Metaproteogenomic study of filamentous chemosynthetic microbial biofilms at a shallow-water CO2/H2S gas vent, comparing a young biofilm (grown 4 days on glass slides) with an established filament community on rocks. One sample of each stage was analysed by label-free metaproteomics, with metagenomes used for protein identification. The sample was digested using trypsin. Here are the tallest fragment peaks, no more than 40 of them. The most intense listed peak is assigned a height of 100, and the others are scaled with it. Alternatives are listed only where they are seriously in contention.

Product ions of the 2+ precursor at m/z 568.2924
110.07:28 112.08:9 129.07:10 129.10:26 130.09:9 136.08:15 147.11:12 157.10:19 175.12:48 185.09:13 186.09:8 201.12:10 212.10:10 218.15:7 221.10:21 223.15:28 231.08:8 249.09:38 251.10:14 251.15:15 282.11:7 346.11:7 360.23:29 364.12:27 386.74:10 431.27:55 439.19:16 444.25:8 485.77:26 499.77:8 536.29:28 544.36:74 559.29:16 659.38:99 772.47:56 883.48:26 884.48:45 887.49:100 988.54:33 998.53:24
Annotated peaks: 129.07 internal AG; 175.12 y1+; 185.09 b2-CH4SO+; 221.10 a2+; 231.08 b2-H2O+; 249.09 b2+; 346.11 b3-H2O+; 360.23 y3+; 364.12 b3+; 386.74 y7++; 431.27 y4+; 444.25 y8++; 485.77 y9-H2O++; 536.29 precursor-CH4SO++; 544.36 y5+; 559.29 precursor-H2O++; 659.38 y6+; 772.47 y7+; 887.49 y8+; 988.54 y9+
Peptide candidates:
#1 M(ox)TDLDLAGKR (moderate, 80%)
#2 M(ox)TDIDLAGKR (very low, 20%)
I/L variants: identical fragment masses.
Measured neutral mass: 1134.570 Da